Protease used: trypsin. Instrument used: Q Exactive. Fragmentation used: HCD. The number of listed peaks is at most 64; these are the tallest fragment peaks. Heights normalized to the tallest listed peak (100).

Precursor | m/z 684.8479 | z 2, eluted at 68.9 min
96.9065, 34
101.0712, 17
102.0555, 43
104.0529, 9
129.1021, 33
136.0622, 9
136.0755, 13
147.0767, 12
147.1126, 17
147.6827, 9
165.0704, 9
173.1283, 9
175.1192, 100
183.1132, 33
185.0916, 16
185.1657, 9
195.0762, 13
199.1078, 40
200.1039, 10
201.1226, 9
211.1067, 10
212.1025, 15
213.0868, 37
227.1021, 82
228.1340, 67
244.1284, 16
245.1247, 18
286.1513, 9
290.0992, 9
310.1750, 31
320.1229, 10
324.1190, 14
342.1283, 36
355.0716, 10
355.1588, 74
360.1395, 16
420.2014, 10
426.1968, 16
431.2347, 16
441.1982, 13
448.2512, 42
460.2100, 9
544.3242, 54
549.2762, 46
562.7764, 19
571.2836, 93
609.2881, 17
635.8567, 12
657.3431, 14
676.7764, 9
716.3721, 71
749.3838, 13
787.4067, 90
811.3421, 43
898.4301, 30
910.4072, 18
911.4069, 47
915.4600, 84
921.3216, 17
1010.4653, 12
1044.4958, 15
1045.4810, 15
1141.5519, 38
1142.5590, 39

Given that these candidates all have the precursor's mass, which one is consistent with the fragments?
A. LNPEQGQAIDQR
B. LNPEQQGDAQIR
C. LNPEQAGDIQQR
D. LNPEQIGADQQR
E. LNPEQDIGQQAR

Best fit: C

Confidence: almost certain, 99%
Labelled peaks:
m/z 101.0712: immonium Q
m/z 102.0555: immonium E
m/z 175.1192: y1
m/z 211.1067: b2-NH3
m/z 228.1340: b2
m/z 286.1513: y2-NH3
m/z 355.1588: internal PEQ
m/z 426.1968: internal PEQA
m/z 431.2347: y3
m/z 544.3242: y4
m/z 562.7764: y10-NH3^2+
m/z 571.2836: y10^2+
m/z 716.3721: y6
m/z 787.4067: y7
m/z 898.4301: y8-NH3
m/z 915.4600: y8
m/z 1044.4958: y9
m/z 1141.5519: y10
m/z 1142.5590: y10 isotope